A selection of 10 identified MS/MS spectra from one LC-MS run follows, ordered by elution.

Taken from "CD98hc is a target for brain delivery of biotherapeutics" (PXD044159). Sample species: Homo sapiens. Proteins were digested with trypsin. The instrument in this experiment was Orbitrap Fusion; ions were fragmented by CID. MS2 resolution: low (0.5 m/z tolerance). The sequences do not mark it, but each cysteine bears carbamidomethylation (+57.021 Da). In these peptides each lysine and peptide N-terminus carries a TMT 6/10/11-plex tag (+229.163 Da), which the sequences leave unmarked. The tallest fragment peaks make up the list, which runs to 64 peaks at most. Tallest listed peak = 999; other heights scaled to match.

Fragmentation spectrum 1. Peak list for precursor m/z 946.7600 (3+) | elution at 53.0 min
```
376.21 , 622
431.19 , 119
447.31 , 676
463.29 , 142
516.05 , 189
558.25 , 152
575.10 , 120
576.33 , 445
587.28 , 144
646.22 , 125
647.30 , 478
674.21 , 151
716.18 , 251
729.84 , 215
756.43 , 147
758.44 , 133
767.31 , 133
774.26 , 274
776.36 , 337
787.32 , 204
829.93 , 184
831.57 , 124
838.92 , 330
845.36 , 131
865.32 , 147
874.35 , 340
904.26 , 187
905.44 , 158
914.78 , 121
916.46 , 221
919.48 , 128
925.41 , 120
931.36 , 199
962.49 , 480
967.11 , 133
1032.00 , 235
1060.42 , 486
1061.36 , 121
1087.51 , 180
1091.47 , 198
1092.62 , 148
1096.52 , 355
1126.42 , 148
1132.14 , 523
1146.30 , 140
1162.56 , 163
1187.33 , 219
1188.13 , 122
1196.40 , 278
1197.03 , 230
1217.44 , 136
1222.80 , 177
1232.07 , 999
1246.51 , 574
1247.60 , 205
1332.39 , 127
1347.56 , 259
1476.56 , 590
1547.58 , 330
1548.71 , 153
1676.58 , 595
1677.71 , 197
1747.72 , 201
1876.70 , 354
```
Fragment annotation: y1 +K 376.21 | y2 +A 447.31 | y3 +E 576.33 | y4 +A 647.30 | y5 +E 776.36 | y6 +E 905.44 | y7 +G 962.49 | y8 +E 1091.47 | y9 +A 1162.56 | b4 674.21 | b6 +QE 931.36 | b7 +E 1060.42 | b9 +GE 1246.51 | b10 +T 1347.56 | b11 +E 1476.56 | b12 +A 1547.58 | b12^2 774.26 | b13 +E 1676.58 | b13^2 838.92 | b14 +A 1747.72 | b14^2 874.35 | b15 +E 1876.70 | b17^2 +GE 1032.00 | b18^2 +E 1096.52 | b19^2 +A 1132.14 | b20^2 +E 1196.40 | b21^2 +A 1232.07 | y3-H2O 558.25 | y5-H2O 758.44 | b11-H2O^2 729.84 | b13-H2O^2 829.93 | b14-H2O^2 865.32 | b18-H2O^2 1087.51 | b20-H2O^2 1187.33 | a4 or y10^2 646.22 | b7+i 1061.36 | y8+i 1092.62 | b9+i 1247.60 | b12+i 1548.71 | b13+i 1677.71
Call: EEGEQEEGETEAEAEGEEAEAK (prob. 99%)
Modified residues: only the fixed ones
Molecular formula: C109[13C]8H182N26[15N]2O53
Mass error: -1.2 ppm
Residues whose order the peaks leave open: E1-E4, Q5-E6, G8-E9

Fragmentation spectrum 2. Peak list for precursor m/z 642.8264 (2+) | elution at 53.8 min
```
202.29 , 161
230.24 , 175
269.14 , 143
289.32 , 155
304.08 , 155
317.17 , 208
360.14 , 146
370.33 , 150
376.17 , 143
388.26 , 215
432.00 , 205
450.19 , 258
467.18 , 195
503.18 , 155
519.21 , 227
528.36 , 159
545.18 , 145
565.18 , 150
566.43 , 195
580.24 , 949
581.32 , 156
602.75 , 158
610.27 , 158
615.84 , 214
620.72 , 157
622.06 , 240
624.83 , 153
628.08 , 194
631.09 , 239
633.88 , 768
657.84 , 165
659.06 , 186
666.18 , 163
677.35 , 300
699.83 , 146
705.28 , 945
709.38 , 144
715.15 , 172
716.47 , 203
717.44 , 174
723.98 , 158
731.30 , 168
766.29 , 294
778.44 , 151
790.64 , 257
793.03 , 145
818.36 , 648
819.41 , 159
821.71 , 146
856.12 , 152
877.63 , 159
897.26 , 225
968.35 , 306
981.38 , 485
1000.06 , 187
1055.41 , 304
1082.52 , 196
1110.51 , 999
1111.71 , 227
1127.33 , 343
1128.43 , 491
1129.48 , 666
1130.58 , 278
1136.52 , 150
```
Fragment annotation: y2 +ER 304.08 | y3 +Y 467.18 | y4 +L 580.24 | y5 +E 709.38 | y6 +G 766.29 | y7 +M 897.26 | y8 +A 968.35 | b1 +S 317.17 | b2 +A 388.26 | b3 +M 519.21 | b5 +GE 705.28 | b6 +L 818.36 | b7 +Y 981.38 | b8 +E 1110.51 | a2 360.14 | a8 1082.52 | p-H2O^2 633.88 | y4+i 581.32 | b6+i 819.41 | b8+i 1111.71
Call: SAMGELYER (prob. 99%)
Modified residues: only the fixed ones
Molecular formula: C52[13C]4H90N13[15N]O18S
Mass error: -0.0 ppm
Residues whose order the peaks leave open: none

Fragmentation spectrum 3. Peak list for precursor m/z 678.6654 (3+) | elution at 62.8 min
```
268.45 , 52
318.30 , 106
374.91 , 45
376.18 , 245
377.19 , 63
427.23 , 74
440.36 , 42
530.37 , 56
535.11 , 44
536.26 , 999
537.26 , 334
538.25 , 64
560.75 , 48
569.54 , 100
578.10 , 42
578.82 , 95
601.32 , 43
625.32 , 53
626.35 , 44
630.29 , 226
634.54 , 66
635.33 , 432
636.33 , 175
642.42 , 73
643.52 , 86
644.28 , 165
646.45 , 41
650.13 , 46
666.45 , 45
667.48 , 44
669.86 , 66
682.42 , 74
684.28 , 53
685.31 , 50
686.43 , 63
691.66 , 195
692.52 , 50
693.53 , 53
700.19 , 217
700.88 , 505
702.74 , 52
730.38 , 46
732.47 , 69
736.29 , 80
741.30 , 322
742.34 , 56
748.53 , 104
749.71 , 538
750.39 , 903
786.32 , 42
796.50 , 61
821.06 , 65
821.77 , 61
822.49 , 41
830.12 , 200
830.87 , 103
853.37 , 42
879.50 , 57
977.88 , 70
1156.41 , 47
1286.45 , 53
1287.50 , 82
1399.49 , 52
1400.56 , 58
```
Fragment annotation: y7 879.50 | y7^2 440.36 | y11 1287.50 | y11^2 644.28 | y12 +L 1400.56 | y12^2 700.88 | b10^2 691.66 | b12^2 +DM(ox) 822.49 | b4-NH3 730.38 | b8-H2O^2 569.54
Call: M(ox)QELHAAEILDM(ox)ESR (prob. 95%)
Modified residues: oxidation on M1 and oxidation on M12
Molecular formula: C81[13C]4H141N22[15N]O30S2
Mass error: -0.8 ppm
Residues whose order the peaks leave open: M1-E3, H5-E8, D11-M12, E13-R15

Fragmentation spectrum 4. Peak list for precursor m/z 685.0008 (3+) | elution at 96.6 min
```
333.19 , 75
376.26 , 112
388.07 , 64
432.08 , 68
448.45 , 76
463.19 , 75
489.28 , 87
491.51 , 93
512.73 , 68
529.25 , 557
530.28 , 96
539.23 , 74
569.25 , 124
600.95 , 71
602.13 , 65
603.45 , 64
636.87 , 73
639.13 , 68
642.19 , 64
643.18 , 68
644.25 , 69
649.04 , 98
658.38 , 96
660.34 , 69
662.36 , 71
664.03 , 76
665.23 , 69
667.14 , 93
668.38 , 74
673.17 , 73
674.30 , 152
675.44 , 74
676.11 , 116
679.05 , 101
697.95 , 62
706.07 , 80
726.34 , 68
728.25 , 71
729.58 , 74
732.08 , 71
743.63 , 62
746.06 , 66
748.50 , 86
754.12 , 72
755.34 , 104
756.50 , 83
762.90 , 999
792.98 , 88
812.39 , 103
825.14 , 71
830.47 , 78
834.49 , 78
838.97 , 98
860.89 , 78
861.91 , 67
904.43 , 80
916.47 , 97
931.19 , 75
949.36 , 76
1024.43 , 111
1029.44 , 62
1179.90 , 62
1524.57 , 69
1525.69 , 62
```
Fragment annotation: y3 +TGR 333.19 | y5 +PV 529.25 | y8 +CNI 916.47 | y9 +L 1029.44 | b4 662.36 | b7 +YAQ 1024.43 | b8^2 +L 569.25 | b9^2 +C 649.04 | b11 +NI 1524.57 | b11^2 762.90 | b13^2 +PV 860.89 | b4-H2O 644.25 | p-H2O^3 679.05 | y5+i 530.28 | b11+i 1525.69
Call: DSDDYAQLCNIPVTGR (prob. 99%)
Modified residues: only the fixed ones
Molecular formula: C83[13C]4H138N23[15N]O31S
Mass error: +1.0 ppm
Residues whose order the peaks leave open: D1-D4, Y5-Q7, N10-I11, P12-V13, T14-R16

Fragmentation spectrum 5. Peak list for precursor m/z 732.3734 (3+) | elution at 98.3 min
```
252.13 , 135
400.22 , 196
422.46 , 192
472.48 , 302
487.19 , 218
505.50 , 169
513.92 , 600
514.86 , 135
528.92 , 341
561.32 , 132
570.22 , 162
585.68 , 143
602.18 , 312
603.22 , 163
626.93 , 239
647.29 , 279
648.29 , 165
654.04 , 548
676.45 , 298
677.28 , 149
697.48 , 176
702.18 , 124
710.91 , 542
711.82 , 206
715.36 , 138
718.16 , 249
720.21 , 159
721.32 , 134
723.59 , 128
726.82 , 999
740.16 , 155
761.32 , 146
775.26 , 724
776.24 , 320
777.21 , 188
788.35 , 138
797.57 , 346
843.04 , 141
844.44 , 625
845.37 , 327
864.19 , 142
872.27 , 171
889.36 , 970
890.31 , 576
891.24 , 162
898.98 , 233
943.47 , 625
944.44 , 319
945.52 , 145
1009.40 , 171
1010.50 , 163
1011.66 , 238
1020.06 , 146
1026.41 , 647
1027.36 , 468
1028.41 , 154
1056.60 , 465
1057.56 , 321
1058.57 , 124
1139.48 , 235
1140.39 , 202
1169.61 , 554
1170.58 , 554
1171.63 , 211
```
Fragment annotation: y4 400.22 | y6 +CS 647.29 | y7 +A 718.16 | y8 +G 775.26 | y9 +N 889.36 | y10 +H 1026.41 | y10^2 513.92 | y11 +L 1139.48 | y11^2 570.22 | y12^2 +I 626.93 | y13^2 +V 676.45 | y15^2 +LE 797.57 | b3 +EQD 602.18 | b4 +L 715.36 | b5 +E 844.44 | b6 +V 943.47 | b7 +I 1056.60 | b8 +L 1169.61 | b9^2 +H 654.04 | b10^2 +N 710.91 | y10-NH3 1009.40 | y5 or b2 487.19 | b3+i 603.22 | y8+i 776.24 | b5+i 845.37 | y9+i 890.31 | b6+i 944.44 | y10+i 1027.36 | b7+i 1057.56 | y11+i 1140.39
Call: EQDLEVILHNGACSPGAR (prob. 99%)
Modified residues: only the fixed ones
Molecular formula: C89[13C]4H152N27[15N]O31S
Mass error: -0.9 ppm
Residues whose order the peaks leave open: E1-D3, C13-S14, P15-R18

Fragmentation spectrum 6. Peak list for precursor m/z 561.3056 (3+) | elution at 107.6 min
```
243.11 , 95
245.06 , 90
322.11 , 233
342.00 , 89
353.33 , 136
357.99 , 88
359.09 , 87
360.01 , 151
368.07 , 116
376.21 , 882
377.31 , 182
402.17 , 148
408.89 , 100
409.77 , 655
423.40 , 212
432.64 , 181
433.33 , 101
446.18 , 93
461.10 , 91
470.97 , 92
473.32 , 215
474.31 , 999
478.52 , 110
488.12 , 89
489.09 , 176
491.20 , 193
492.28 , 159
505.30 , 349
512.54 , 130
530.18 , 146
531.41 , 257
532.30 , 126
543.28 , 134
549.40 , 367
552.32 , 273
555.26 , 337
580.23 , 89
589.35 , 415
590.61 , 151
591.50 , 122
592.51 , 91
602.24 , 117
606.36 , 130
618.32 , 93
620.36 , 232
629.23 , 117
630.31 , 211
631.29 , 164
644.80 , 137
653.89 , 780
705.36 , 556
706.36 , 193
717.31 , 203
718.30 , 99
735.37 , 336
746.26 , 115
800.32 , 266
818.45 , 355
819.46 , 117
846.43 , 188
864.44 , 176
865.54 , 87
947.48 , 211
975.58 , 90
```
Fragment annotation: y1 +K 376.21 | y2 +E 505.30 | y3 +D 620.36 | y4 +D 735.37 | y5 +E 864.44 | y5^2 432.64 | b3 +FTQ 606.36 | b4 +V 705.36 | b5 +L 818.45 | b5^2 409.77 | b6 +E 947.48 | b6^2 474.31 | b8^2 +DD 589.35 | y4-H2O 717.31 | p-H2O^3 555.26 | y1+i 377.31 | b4+i 706.36 | b5+i 819.46 | y5+i 865.54
Call: FTQVLEDDEK (prob. 99%)
Modified residues: only the fixed ones
Molecular formula: C69[13C]8H122N14[15N]2O25
Mass error: -1.6 ppm
Residues whose order the peaks leave open: F1-Q3

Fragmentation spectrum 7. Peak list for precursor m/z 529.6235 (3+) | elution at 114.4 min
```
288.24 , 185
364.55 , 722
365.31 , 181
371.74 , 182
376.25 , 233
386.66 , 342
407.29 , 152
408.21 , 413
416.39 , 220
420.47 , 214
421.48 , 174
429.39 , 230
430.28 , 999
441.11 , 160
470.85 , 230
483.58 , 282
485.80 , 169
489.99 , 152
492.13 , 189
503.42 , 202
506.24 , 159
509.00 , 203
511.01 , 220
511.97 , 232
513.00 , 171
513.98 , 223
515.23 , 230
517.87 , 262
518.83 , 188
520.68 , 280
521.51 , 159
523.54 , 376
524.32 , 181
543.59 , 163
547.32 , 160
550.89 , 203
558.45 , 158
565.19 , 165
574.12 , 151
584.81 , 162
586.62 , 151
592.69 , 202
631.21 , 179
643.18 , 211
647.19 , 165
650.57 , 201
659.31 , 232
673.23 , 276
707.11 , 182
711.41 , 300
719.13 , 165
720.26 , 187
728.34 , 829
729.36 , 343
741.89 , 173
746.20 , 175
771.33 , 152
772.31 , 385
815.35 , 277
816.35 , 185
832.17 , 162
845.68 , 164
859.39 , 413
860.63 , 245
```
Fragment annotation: y2 +IR 288.24 | y5 +DLD 631.21 | y6 +P 728.34 | y6^2 364.55 | y7 +S 815.35 | y7^2 408.21 | y9^2 +DV 515.23 | b4 673.23 | b5 +V 772.31 | b5^2 386.66 | b6 +S 859.39 | b6^2 430.28 | p-H2O^3 523.54 | y6+i 729.36 | y7+i 816.35
Call: NLTDVSPDLDIR (prob. 98%)
Modified residues: only the fixed ones
Molecular formula: C65[13C]4H116N17[15N]O24
Mass error: -1.7 ppm
Residues whose order the peaks leave open: N1-T3, D8-D10, I11-R12

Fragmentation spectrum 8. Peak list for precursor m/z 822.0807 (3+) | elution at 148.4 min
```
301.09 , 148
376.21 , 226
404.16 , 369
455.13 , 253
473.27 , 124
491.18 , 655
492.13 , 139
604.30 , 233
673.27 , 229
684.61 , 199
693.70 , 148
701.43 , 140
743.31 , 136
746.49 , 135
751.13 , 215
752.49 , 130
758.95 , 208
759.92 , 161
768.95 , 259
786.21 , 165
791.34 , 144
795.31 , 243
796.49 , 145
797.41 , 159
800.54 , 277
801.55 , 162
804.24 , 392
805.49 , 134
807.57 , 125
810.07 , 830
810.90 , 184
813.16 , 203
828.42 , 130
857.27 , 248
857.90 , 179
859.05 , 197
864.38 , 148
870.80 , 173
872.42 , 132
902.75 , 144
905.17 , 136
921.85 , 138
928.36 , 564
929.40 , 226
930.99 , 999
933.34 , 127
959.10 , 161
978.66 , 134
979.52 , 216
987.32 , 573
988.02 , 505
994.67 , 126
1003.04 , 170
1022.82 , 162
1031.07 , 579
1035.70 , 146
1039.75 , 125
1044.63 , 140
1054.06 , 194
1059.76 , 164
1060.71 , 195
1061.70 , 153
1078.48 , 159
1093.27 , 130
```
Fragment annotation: y3 +TQR 404.16 | y4 +S 491.18 | y5 +I 604.30 | y7 +LF 864.38 | y8 +D 979.52 | y9 +V 1078.48 | y13^2 768.95 | b1 +A 301.09 | b7 928.36 | b11^2 693.70 | b12^2 +V 743.31 | b14^2 +DL 857.27 | b15^2 +F 930.99 | b16^2 +I 987.32 | b17^2 +S 1031.07 | y4+i 492.13 | b7+i 929.40
Call: APEGESQPMTEVDLFISTQR (prob. 99%)
Modified residues: only the fixed ones
Molecular formula: C103[13C]4H171N26[15N]O37S
Mass error: +2.0 ppm
Residues whose order the peaks leave open: P2-Q7, P8-E11, T18-R20

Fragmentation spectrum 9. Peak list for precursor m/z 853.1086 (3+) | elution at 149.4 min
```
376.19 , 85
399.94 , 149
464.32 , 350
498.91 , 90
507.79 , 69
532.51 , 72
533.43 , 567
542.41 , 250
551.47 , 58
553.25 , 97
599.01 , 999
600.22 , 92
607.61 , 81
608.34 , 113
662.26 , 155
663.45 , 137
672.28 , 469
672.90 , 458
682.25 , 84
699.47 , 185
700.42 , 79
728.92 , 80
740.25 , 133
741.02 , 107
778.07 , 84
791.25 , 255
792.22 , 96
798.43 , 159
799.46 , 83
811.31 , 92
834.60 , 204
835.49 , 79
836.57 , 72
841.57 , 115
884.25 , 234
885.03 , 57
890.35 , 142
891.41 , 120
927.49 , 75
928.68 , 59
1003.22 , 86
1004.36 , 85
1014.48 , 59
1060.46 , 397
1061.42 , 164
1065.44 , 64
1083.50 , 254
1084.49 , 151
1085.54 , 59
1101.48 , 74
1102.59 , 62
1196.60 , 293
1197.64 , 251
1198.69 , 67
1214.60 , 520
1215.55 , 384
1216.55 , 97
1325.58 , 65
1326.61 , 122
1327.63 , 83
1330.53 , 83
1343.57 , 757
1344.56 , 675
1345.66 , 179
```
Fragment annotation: y5 662.26 | y6 +E 791.25 | y7 +V 890.35 | y9 +GL 1060.46 | y12 +PSV 1343.57 | y12^2 672.28 | y13^2 +I 728.92 | b4 699.47 | b5 +V 798.43 | b6 +E 927.49 | b6^2 464.32 | b7 +S 1014.48 | b7^2 507.79 | b8 +S 1101.48 | b9 +I 1214.60 | b13^2 778.07 | b14^2 +L 834.60 | b15^2 +V 884.25 | y12-H2O 1325.58 | y12-NH3 1326.61 | b8-H2O 1083.50 | b9-H2O 1196.60 | b4+i 700.42 | y6+i 792.22 | b5+i 799.46 | y9+i 1061.42 | b8+i 1102.59 | b9+i 1215.55 | y12-NH3+i 1327.63 | y12+i 1344.56
Call: QLEVVESSIPSVGLVEENEDR (prob. 99%)
Modified residues: only the fixed ones
Molecular formula: C106[13C]4H182N27[15N]O41
Mass error: -3.2 ppm
Residues whose order the peaks leave open: Q1-V4, P10-V12, E17-R21

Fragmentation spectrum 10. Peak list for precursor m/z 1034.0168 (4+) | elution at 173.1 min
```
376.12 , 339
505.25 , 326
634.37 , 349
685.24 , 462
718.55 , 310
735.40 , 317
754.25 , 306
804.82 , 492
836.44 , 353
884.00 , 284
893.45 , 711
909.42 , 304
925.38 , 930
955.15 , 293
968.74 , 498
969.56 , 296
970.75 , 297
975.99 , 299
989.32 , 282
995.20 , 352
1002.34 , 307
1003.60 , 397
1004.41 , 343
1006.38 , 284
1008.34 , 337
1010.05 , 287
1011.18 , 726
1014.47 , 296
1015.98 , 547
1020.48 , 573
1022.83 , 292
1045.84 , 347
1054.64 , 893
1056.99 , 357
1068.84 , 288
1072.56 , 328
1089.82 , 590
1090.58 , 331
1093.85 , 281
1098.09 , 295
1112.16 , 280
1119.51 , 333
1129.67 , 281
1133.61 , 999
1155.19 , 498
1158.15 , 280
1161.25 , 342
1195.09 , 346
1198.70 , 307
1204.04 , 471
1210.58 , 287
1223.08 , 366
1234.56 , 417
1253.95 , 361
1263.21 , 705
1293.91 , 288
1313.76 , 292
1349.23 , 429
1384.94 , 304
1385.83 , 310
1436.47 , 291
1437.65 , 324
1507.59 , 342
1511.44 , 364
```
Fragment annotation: y1 +K 376.12 | y2 +E 505.25 | y3 +E 634.37 | y4 +T 735.40 | y5 +T 836.44 | y6 +G 893.45 | y7 +L 1006.38 | y8 +S 1093.85 | y17^2 1011.18 | y18^2 +S 1054.64 | y20^2 +SA 1133.61 | y22^2 +TT 1234.56 | y23^2 +G 1263.21 | y24^2 +T 1313.76 | y25^2 +A 1349.23 | b5 685.24 | b12 1436.47 | b13 +A 1507.59 | b16^2 +TGT 884.00 | b20^2 1056.99 | b12+i 1437.65
Call: ASAPEPPAEEEVATGTTSASDDLEALGTLSLGTTEEK (prob. 90%)
Modified residues: only the fixed ones
Molecular formula: C169[13C]8H288N40[15N]2O70
Mass error: -2.3 ppm
Residues whose order the peaks leave open: A1-E5, P6-V12, S18-A19, D21-L29